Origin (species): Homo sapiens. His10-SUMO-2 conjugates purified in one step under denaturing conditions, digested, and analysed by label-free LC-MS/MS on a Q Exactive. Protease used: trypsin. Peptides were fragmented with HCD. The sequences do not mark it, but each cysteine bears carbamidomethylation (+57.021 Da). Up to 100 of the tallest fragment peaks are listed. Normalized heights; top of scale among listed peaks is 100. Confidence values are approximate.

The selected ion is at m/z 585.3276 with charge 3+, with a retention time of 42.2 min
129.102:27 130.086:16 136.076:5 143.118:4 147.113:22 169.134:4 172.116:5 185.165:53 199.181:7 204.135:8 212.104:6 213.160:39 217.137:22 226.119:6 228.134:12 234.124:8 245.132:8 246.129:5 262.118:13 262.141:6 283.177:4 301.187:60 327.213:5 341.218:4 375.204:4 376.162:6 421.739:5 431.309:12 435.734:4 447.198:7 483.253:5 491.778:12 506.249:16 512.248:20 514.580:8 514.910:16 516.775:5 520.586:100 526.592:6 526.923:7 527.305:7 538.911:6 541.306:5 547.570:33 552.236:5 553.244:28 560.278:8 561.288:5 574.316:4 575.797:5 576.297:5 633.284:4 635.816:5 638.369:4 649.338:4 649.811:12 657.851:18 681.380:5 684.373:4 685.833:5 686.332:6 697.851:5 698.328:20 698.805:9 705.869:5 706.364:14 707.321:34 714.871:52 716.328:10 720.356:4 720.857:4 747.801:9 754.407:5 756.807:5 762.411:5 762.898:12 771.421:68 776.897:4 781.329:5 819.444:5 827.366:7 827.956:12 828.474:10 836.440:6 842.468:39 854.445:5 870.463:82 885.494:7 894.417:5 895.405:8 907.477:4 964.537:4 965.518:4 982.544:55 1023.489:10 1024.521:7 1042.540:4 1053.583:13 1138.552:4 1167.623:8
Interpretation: VLINFNAPNPQDRKK
Match probability: 0.99
Lower-ranked matches: -
Mods: none; Elemental formula: C78H128N24O22; Calculated mass: 1752.9635 Da; Precursor error: -1.4 ppm; Share of listed intensity explained: 38%; Source protein: IQ motif and SEC7 domain-containing protein 1 (IQSEC1, Q6DN90); Residues: 838-852; Taxon: Homo sapiens; Precursor neutral mass: 1752.961 Da; Order not shown by the fragments: N9-D12, R13-K14
Peak annotations: 129.102 is y1-H2O, 130.086 is y1-NH3, 147.113 is y1, 185.165 is a2, 213.160 is b2, 341.218 is int LIN, 375.204 is int INF, 376.162 is int NFN, 431.309 is y3, 447.198 is int NFNA, 491.778 is y8++, 575.797 is y10-NH3++, 576.297 is y10-NH3++ 13C, 649.338 is y11-NH3++, 657.851 is y11++, 684.373 is b6-NH3, 705.869 is y12-H2O++, 706.364 is y12-NH3++, 714.871 is y12++, 762.411 is y13-H2O++, 762.898 is y13-NH3++, 771.421 is y13++, 819.444 is y14-NH3++, 827.956 is y14++, 885.494 is y7, 964.537 is y8-H2O, 965.518 is b9-H2O, 982.544 is y8, 1053.583 is y9, 1167.623 is y10